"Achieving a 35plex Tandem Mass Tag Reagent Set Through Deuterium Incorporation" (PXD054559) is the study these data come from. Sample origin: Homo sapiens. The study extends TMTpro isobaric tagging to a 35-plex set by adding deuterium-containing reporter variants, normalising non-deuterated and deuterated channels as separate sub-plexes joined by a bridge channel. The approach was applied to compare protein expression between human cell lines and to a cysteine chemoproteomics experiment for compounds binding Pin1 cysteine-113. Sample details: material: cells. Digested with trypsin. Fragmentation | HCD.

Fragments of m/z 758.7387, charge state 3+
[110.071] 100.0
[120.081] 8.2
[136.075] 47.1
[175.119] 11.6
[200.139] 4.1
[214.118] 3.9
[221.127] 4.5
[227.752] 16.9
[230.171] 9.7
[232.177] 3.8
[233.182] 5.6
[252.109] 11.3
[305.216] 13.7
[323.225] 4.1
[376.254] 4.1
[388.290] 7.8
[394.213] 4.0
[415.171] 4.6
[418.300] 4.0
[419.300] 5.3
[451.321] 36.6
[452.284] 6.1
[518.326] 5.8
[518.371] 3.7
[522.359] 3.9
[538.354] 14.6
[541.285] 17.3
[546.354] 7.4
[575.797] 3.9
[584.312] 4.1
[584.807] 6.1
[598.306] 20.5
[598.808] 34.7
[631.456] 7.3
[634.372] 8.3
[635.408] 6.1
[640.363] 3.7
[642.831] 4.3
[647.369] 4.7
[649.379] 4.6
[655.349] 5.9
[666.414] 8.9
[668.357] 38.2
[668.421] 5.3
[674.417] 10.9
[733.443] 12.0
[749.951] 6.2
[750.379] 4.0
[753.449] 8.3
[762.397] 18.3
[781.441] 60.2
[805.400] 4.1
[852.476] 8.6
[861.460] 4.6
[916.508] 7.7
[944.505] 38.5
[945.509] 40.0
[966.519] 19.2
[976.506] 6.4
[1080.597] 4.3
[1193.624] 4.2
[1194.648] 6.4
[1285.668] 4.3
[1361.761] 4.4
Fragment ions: 110.071 [Imm-H]; 120.081 [Imm-F]; 136.075 [Imm-Y]; 252.109 [int HN]; 305.216 [whole tag]; 415.171 [int YHN]; 451.321 [y1]; 452.284 [b1]; 538.354 [y2]; 541.285 [b6++]; 598.306 [b7++]; 640.363 [a3]; 649.379 [y3-NH3]; 666.414 [y3]; 668.357 [b3]; 753.449 [a4]; 781.441 [b4]; 852.476 [y5]; 916.508 [a5]; 944.505 [b5]; 945.509 [b5 isotope]; 966.519 [y6]
Peptide: (+304.21)-FSEIYHNINADQSK(+304.21) [99%]
Chemical formula: C89[13C]14H158N22[15N]4O31 | Precursor error: +0.2 ppm | Matched intensity: 64% | From protein: Aryl hydrocarbon receptor nuclear translocator (ARNT, P27540) | Residues: 557-570 | Organism: Homo sapiens | Measured neutral mass: 2273.194 Da | Residues the ladder does not order: S2-E3, A10-D11